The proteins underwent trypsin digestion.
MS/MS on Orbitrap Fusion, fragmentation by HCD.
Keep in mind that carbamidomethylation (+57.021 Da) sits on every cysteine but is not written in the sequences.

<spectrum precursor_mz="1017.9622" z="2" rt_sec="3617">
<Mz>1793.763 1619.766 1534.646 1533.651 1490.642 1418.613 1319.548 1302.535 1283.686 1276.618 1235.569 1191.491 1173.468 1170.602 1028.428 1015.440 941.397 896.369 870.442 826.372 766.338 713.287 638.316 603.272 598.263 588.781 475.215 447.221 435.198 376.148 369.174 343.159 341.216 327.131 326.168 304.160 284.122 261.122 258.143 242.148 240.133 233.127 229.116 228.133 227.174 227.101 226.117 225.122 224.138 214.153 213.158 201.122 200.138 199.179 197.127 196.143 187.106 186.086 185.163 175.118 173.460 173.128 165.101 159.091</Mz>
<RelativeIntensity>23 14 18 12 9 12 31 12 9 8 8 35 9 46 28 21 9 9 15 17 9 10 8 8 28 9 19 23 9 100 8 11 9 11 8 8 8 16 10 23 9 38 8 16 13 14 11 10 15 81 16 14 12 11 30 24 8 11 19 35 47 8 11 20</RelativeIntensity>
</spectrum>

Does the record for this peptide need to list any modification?
No, none.

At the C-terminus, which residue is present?
R, arginine.

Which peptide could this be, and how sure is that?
{"QIPYDVQYSDIDYMER": 0.99}

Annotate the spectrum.
376.148 [internal-PYD] | 214.153 [a2+] | 175.118 [y1+] | 1191.491 [y9+] | 1319.548 [y10+] | 1028.428 [y8+] | 598.263 [y4+] | 242.148 [b2+] | 1793.763 [y14+] | 475.215 [internal-PYDV] | 1534.646 [y12+ isotope] | 826.372 [y6+] | 224.138 [b2-H2O+] | 1418.613 [y11+] | 1533.651 [y12+] | 343.159 [internal-DVQ] | 225.122 [b2-NH3+] | 713.287 [y5+] | 435.198 [y3+] | 766.338 [internal-PYDVQY] | 941.397 [y7+] | 304.160 [y2+] | 603.272 [internal-PYDVQ]

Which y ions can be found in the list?
y1, y2, y3, y4, y5, y6, y7, y8, y9, y10, y11, y12 and y14.

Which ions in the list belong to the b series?
b2.